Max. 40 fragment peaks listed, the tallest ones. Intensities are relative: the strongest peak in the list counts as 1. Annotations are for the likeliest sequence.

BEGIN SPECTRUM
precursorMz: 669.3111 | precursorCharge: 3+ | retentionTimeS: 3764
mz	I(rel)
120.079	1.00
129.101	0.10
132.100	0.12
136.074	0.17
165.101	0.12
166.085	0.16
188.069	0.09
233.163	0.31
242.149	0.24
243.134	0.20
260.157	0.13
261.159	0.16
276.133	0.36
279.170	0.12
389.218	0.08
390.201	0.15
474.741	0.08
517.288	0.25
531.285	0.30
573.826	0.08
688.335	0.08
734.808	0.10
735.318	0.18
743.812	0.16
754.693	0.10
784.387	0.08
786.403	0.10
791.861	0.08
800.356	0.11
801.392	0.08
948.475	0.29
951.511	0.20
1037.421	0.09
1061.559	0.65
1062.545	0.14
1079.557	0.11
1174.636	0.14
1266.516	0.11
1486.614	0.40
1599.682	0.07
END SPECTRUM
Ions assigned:
ion	m/z
Imm-F	120.079
y1	132.100
Imm-Y	136.074
y2-H2O	242.149
y2-NH3	243.134
y2	260.157
y3-NH3	390.201
b14-H2O++	734.808
b14++	743.812
b15++	800.356
b12	1266.516
b14	1486.614
b15	1599.682
Call: ATNYNAGDRSTDYGIFQI (confidence 90%)
Chemical formula: C87H128N24O31
Calculated monoisotopic mass: 2004.9177 Da
Precursor error: -3.1 ppm
Intensity explained: 40%
Cleavages seen: 5 of 17
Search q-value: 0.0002
From protein: Lysozyme C (LYZ, P61626)
Protein positions: 60-77
Taxon: Homo sapiens
Measured neutral mass: 2004.911 Da
Residues whose order the peaks leave open: A1-D12, Y13-G14

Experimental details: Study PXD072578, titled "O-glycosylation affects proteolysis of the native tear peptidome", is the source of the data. The material is from Homo sapiens. Experimental condition: material: tear fluid; extract: endogenous peptides (10 kDa filtrate). No protease was used to prepare these peptides. These are HCD spectra acquired on Orbitrap Eclipse.